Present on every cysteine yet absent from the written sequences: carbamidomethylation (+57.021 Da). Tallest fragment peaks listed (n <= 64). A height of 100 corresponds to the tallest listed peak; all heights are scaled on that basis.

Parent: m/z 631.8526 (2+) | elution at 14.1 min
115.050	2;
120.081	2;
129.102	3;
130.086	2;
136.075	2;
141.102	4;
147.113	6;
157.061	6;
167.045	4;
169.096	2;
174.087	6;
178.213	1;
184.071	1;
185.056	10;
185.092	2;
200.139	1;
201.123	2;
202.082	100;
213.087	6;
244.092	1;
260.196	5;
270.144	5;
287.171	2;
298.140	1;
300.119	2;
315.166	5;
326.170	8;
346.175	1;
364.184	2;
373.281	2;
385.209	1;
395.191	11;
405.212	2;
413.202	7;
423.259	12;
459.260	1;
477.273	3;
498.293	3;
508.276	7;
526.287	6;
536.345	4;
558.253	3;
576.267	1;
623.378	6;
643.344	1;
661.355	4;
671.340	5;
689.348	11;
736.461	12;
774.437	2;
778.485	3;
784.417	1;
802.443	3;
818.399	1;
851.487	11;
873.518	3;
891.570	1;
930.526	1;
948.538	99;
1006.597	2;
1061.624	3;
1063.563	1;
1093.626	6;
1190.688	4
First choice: SNIPDLSIYLK
Chance of being right: 0.99
PTMs: none
Molecular formula: C58H95N13O18
Calculated monoisotopic mass: 1261.6918 Da
Mass error: -0.9 ppm
Explained intensity: 80%
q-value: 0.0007
Order not shown by the fragments: S1-N2
Marked peaks:
115.050	2 = unassigned;
120.081	2 = unassigned;
129.102	3 = y1-H2O;
130.086	2 = y1-NH3;
136.075	2 = imm(Y);
141.102	4 = unassigned;
147.113	6 = y1;
157.061	6 = unassigned;
167.045	4 = unassigned;
169.096	2 = unassigned;
174.087	6 = a2;
178.213	1 = unassigned;
184.071	1 = b2-H2O;
185.056	10 = b2-NH3;
185.092	2 = int(PD-CO);
200.139	1 = unassigned;
201.123	2 = int(LS);
202.082	100 = b2;
213.087	6 = int(PD);
244.092	1 = unassigned;
260.196	5 = y2;
270.144	5 = unassigned;
287.171	2 = a3;
298.140	1 = b3-NH3;
300.119	2 = unassigned;
315.166	5 = b3;
326.170	8 = int(IPD);
346.175	1 = int(SIY-H2O);
364.184	2 = int(SIY);
373.281	2 = unassigned;
385.209	1 = unassigned;
395.191	11 = b4-NH3;
405.212	2 = unassigned;
413.202	7 = int(PDLS);
423.259	12 = y3;
459.260	1 = unassigned;
477.273	3 = int(LSIY);
498.293	3 = unassigned;
508.276	7 = unassigned;
526.287	6 = int(PDLSI);
536.345	4 = y4;
558.253	3 = unassigned;
576.267	1 = unassigned;
623.378	6 = y5;
643.344	1 = unassigned;
661.355	4 = unassigned;
671.340	5 = unassigned;
689.348	11 = int(PDLSIY);
736.461	12 = y6;
774.437	2 = unassigned;
778.485	3 = unassigned;
784.417	1 = unassigned;
802.443	3 = unassigned;
818.399	1 = unassigned;
851.487	11 = y7;
873.518	3 = unassigned;
891.570	1 = unassigned;
930.526	1 = y8-H2O;
948.538	99 = y8;
1006.597	2 = unassigned;
1061.624	3 = y9;
1063.563	1 = unassigned;
1093.626	6 = unassigned;
1190.688	4 = unassigned

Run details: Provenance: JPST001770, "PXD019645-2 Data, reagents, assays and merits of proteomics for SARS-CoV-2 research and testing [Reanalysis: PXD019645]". The proteins had been digested by trypsin. Instrument: Orbitrap Fusion Lumos.